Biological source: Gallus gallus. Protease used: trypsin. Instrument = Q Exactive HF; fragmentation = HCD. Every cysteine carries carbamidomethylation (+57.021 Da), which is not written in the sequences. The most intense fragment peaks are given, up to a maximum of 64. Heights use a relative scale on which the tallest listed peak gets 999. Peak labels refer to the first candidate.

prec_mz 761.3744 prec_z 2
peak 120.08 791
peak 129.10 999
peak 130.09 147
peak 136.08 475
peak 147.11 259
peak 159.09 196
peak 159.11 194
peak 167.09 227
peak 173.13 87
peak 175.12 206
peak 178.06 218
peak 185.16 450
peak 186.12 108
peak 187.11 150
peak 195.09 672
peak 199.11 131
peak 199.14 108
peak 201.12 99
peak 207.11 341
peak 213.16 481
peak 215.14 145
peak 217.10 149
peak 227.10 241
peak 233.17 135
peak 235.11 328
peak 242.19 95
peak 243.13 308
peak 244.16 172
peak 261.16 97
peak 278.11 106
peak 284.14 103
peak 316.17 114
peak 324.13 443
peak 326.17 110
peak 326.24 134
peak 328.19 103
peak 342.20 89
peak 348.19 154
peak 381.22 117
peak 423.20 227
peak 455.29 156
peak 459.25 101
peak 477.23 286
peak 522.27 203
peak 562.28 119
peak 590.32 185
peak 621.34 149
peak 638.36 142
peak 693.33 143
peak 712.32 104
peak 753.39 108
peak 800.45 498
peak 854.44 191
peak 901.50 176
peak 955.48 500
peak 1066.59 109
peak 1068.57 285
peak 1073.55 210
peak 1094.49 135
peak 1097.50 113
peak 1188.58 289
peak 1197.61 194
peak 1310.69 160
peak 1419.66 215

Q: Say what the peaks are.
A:
y1 +K: 147.11
y3 +NS: 348.19
y4 +E: 477.23
y5 +I: 590.32
y7 +PL: 800.45
y8 +T: 901.50
y10 +GD: 1073.55
y11 +D: 1188.58
b2 +FS: 235.11
y1-H2O: 129.10
y1-NH3: 130.09
b2-H2O: 217.10
b3-H2O: 316.17
a2: 207.11
immonium F: 120.08

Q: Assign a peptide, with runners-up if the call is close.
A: FSVDGDTPLIENSK (confident)

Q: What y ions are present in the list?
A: y1, y3, y4, y5, y7, y8, y10 and y11.

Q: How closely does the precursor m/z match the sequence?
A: Referenced to the computed m/z of 761.3752, the error is -1.1 ppm.

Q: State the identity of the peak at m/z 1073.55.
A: Identity of m/z 1073.55: y10 - the last 10 residues (GDTPLIENSK), charge 1+.